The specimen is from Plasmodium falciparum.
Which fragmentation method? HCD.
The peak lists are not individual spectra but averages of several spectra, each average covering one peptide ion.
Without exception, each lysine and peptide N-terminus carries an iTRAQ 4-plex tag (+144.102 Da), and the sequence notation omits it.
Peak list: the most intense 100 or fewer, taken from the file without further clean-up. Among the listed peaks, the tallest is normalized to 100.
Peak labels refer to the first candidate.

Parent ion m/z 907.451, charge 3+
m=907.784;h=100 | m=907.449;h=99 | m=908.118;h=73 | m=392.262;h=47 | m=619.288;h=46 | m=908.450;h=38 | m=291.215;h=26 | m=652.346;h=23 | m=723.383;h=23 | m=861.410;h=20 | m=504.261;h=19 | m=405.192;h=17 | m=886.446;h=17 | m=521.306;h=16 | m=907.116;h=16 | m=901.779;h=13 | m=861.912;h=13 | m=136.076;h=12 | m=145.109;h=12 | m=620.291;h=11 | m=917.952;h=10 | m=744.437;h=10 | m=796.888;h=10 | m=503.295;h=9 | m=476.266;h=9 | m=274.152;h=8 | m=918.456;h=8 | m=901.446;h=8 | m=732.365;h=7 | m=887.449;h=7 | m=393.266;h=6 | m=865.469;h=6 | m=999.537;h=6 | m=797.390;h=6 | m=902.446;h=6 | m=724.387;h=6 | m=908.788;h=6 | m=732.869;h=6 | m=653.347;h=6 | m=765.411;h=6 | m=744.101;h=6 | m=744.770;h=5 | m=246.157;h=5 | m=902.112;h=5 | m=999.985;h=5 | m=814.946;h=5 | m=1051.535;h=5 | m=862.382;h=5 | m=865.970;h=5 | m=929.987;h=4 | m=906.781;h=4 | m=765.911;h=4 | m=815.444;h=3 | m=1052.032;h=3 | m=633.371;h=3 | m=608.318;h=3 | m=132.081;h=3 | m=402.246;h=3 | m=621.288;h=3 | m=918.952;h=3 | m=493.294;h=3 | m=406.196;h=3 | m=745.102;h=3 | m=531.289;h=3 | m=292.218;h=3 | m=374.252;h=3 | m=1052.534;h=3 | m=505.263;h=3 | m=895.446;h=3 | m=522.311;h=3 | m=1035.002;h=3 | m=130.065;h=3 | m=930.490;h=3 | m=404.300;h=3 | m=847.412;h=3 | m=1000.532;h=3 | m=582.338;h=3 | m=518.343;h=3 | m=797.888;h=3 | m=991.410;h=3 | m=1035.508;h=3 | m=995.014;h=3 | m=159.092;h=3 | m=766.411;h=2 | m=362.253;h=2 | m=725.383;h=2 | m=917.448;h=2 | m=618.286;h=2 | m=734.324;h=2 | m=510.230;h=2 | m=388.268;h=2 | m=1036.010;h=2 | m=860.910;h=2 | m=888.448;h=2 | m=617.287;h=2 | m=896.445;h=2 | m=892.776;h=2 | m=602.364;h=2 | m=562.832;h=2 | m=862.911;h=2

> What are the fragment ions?
291.215 [y1+ +K] | 392.262 [y2+ +T] | 521.306 [y3+ +E] | 652.346 [y4+ +M] | 723.383 [y5+ +A] | 886.446 [y6+ +Y] | 999.537 [y7+ +L] | 765.411 [y10++ +KEE] | 814.946 [y11++ +V] | 865.469 [y12++ +T] | 929.987 [y13++ +E] | 1051.535 [y15++ +NE] | 274.152 [b1+ +E] | 405.192 [b2+ +M] | 504.261 [b3+ +V] | 619.288 [b4+ +D] | 991.410 [b7+ +NEE] | 732.365 [b10++ +TVK] | 796.888 [b11++ +E] | 861.410 [b12++ +E] | 917.952 [b13++ +L] | 1035.002 [b15++ +YA] | 374.252 [y2-H2O+] | 503.295 [y3-H2O+] | 246.157 [a1+] | 476.266 [a3+] | 901.446 [prec-H2O+++] | 907.449 [prec+++] | 402.246 [int KE] | 406.196 [int ELY] | 531.289 [int KEE] | 602.364 [int ETVK] | 136.076 [Y immonium] | 145.109 [intact tag] | 292.218 [y1+ isotope] | 393.266 [y2+ isotope] | 505.263 [b3+ isotope] | 522.311 [y3+ isotope] | 620.291 [b4+ isotope] | 621.288 [b4+ 2nd isotope] | 653.347 [y4+ isotope] | 724.387 [y5+ isotope] | 725.383 [y5+ 2nd isotope] | 732.869 [b10++ isotope] | 765.911 [y10++ isotope] | 766.411 [y10++ 2nd isotope] | 797.390 [b11++ isotope] | 797.888 [b11++ 2nd isotope] | 815.444 [y11++ isotope] | 861.912 [b12++ isotope] | 865.970 [y12++ isotope] | 887.449 [y6+ isotope] | 888.448 [y6+ 2nd isotope] | 901.779 [prec-H2O+++ isotope] | 902.112 [prec-H2O+++ 2nd isotope] | 902.446 [prec-H2O+++ 3rd isotope] | 907.784 [prec+++ isotope] | 908.118 [prec+++ 2nd isotope] | 908.450 [prec+++ 3rd isotope] | 918.456 [b13++ isotope] | 918.952 [b13++ 2nd isotope] | 930.490 [y13++ isotope] | 1000.532 [y7+ isotope] | 1035.508 [b15++ isotope] | 1036.010 [b15++ 2nd isotope] | 1052.032 [y15++ isotope] | 1052.534 [y15++ 2nd isotope]

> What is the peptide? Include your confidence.
EMVDNEETVKEELYAMETK 99%

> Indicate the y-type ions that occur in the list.
y1, y2, y3, y4, y5, y6, y7, y10, y11, y12, y13 and y15.

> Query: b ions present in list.
b1, b2, b3, b4, b7, b10, b11, b12, b13 and b15.

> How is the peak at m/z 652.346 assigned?
The signal at m/z 652.346 is annotated y4+: the last 4 residues (METK), charge 1+.